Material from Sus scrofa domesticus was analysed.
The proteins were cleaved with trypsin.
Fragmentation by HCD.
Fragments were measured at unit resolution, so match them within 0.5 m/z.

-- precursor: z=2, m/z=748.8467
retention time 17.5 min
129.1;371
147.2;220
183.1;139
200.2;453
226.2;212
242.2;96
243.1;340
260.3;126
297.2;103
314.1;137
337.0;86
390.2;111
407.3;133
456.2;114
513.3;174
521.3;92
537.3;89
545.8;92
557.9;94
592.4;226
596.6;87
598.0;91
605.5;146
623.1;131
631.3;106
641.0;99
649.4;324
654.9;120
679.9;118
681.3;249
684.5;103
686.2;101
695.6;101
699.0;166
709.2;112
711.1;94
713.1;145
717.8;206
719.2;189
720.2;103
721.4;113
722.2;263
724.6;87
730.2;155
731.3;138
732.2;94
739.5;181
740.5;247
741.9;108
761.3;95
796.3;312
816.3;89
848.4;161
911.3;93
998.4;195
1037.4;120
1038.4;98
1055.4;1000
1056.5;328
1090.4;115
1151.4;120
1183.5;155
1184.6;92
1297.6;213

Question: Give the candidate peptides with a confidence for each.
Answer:
1. AQNKGSDDC(cam)GGFLK [99%]

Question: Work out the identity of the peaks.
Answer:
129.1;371 y1-H2O
147.2;220 y1
183.1;139 b2-NH3
200.2;453 b2
226.2;212 ?
242.2;96 y2-H2O
243.1;340 y2-NH3
260.3;126 y2
297.2;103 b3-NH3
314.1;137 b3
337.0;86 ?
390.2;111 ?
407.3;133 y3
456.2;114 y8^2
513.3;174 ?
521.3;92 y5
537.3;89 ?
545.8;92 b11^2
557.9;94 ?
592.4;226 y11^2
596.6;87 ?
598.0;91 ?
605.5;146 ?
623.1;131 ?
631.3;106 ?
641.0;99 ?
649.4;324 y12^2
654.9;120 ?
679.9;118 ?
681.3;249 y6
684.5;103 ?
686.2;101 ?
695.6;101 ?
699.0;166 ?
709.2;112 ?
711.1;94 ?
713.1;145 ?
717.8;206 ?
719.2;189 ?
720.2;103 ?
721.4;113 ?
722.2;263 ?
724.6;87 ?
730.2;155 ?
731.3;138 ?
732.2;94 ?
739.5;181 ?
740.5;247 ?
741.9;108 ?
761.3;95 ?
796.3;312 y7
816.3;89 b8
848.4;161 ?
911.3;93 y8
998.4;195 y9
1037.4;120 y10-H2O
1038.4;98 y10-H2O 13C
1055.4;1000 y10
1056.5;328 y10 13C
1090.4;115 b11
1151.4;120 ?
1183.5;155 y11
1184.6;92 y11 13C
1297.6;213 y12

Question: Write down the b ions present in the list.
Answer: b2, b3, b8 and b11.